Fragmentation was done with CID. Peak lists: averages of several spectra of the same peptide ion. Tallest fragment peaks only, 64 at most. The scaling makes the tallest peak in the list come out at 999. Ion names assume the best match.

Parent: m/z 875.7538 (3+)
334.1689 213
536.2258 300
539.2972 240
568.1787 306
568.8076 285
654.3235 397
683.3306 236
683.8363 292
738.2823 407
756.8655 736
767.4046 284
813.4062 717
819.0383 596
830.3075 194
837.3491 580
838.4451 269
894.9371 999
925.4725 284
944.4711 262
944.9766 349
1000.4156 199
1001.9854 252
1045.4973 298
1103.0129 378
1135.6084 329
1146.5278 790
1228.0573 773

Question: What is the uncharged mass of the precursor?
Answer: Multiplying (m/z − 1.00728) by 3 gives a neutral mass of 2624.240 Da.

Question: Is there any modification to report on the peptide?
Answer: No.

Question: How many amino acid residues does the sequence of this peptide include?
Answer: 24 residues long.

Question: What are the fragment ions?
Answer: [(334.1689, "b3"), (536.2258, "b5"), (539.2972, "y5"), (654.3235, "y6"), (683.3306, "y13 2+"), (683.8363, "y13 2+ isotope"), (738.2823, "b7"), (756.8655, "y14 2+"), (767.4046, "y7"), (813.4062, "y15 2+"), (819.0383, "y22 3+"), (837.3491, "b8"), (838.4451, "y8"), (894.9371, "y16 2+"), (925.4725, "y9"), (944.4711, "y17 2+"), (944.9766, "y17 2+ isotope"), (1000.4156, "b9"), (1001.9854, "y18 2+"), (1045.4973, "y19 2+"), (1103.0129, "y20 2+"), (1135.6084, "y11"), (1146.5278, "y21 2+"), (1228.0573, "y22 2+")]

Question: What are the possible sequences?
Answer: AVYSDSDVYIFDDPLSALDAHVGR - 99%